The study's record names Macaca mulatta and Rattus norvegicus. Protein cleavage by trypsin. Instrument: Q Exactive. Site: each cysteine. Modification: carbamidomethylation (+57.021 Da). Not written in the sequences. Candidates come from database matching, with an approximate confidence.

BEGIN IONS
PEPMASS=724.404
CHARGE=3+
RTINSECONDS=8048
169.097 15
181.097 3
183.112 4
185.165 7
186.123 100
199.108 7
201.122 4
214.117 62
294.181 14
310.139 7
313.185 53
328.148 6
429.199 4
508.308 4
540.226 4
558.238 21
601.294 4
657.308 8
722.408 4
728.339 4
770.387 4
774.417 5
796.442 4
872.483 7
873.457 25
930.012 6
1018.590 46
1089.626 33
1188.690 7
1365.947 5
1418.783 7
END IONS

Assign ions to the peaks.
186.123 [a2] | 214.117 [b2] | 313.185 [b3] | 1018.590 [y9] | 1089.626 [y10] | 873.457 [y16 2+] | 558.238 [int PTETE] | 169.097 [int AP] | 294.181 [y2] | 657.308 [int PTETEV] | 310.139 [int PTE-H2O] | 1418.783 [y13] | 199.108 [int PT] | 1188.690 [y11] | 930.012 [y17 2+] | 328.148 [int PTE] | 774.417 [y14 2+] | 722.408 [y6] | 201.122 [int VT] | 429.199 [int PTET] | 508.308 [y4] | 183.112 [int VT-H2O] | 181.097 [int PT-H2O]

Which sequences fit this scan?
NVVLPTETEVAPAKDVTLFK
Assignment confidence: 99%

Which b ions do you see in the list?
b2 and b3.

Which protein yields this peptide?
Microtubule-associated protein (MAP4, F7BEU8, Macaca mulatta), residues 342 to 361; number of other genes with the same peptide: 2.

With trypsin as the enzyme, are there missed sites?
Total missed: 1 (after K14).

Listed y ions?
y2, y4, y6, y9, y10, y11, y13, y14, y16 and y17.